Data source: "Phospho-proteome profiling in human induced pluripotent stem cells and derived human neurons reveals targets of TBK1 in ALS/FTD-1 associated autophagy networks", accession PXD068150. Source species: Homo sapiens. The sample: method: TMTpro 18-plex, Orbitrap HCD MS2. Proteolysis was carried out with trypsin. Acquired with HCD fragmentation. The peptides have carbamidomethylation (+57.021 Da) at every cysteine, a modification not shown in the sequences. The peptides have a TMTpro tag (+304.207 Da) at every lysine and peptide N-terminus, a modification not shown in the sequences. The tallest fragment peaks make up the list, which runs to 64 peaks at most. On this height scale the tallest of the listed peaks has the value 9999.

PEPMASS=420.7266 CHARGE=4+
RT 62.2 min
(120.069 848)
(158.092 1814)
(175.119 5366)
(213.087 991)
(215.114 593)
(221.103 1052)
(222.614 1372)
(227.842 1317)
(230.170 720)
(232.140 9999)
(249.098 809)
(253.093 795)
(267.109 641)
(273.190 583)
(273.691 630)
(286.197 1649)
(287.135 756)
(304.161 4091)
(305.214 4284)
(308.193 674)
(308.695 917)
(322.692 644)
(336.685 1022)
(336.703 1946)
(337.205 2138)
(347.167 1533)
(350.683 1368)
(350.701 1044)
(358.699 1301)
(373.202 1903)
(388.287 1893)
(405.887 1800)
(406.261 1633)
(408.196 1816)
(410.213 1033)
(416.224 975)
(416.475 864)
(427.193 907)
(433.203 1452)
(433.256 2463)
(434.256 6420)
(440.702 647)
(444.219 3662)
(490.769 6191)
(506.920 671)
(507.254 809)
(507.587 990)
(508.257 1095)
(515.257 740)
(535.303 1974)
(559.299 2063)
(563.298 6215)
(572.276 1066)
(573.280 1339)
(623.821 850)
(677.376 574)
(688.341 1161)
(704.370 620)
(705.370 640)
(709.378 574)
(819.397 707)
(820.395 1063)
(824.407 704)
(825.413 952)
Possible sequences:
- EEHDKEER: secure, 99%
Mods: only the fixed ones
Calculated monoisotopic mass: 1678.8772 Da
Error: +0.1 ppm
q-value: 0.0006
Protein: Epsin-1 (EPN1, Q9Y6I3)
Residues: 222-229
Species: Homo sapiens
Peaks accounted for: 158.092 -> y1-NH3 | 175.119 -> y1 | 249.098 -> int. EH-H2O | 253.093 -> int. HD | 267.109 -> int. EH | 287.135 -> y2-NH3 | 304.161 -> y2 | 305.214 -> cleaved tag | 350.683 -> b3++ | 373.202 -> y6+++ | 406.261 -> a1 | 408.196 -> b4++ | 433.203 -> y3 | 433.256 -> y4++ | 434.256 -> b1 | 490.769 -> y5++ | 535.303 -> a2 | 559.299 -> y6++ | 563.298 -> b2 | 623.821 -> y7++ | 677.376 -> int. DKE